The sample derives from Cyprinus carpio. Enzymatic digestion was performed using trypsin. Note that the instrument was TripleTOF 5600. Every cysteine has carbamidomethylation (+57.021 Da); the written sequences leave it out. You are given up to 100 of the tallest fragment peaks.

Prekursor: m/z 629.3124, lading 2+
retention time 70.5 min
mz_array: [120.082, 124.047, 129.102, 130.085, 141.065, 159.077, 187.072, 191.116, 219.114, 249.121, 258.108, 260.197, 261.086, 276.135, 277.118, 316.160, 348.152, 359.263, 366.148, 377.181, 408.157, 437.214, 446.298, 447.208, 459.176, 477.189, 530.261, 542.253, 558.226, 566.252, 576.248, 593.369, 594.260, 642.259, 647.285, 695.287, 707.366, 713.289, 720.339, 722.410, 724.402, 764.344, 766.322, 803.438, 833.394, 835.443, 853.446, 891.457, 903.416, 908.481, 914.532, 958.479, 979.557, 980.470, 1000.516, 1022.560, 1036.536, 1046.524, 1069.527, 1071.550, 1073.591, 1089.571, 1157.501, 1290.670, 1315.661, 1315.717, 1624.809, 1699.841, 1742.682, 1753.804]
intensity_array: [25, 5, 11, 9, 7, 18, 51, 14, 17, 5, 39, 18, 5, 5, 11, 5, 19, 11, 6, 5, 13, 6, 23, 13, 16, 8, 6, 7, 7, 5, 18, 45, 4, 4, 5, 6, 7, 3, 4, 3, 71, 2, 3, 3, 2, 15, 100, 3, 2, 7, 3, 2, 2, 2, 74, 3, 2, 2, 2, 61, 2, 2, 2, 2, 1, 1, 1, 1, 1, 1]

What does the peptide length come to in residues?
Its length is 11 residues.

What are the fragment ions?
260.197 y2 +IK
359.263 y3 +V
446.298 y4 +S
593.369 y5 +F
724.402 y6 +M
853.446 y7 +E
1000.516 y8 +F
1071.550 y9 +A
187.072 b2 +GE
258.108 b3 +A
129.102 y1-H2O
130.085 y1-NH3
835.443 y7-H2O
159.077 a2
191.116 internal AF-CO
219.114 internal AF
249.121 internal FE-CO
277.118 internal FE
348.152 internal EAF
366.148 internal MFS
408.157 internal FEM
120.082 imm(F)

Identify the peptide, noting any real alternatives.
GEAFEMFSVIK, confident, 99%

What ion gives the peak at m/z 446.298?
The signal at m/z 446.298 is annotated y4: the last 4 residues (SVIK), charge 1+.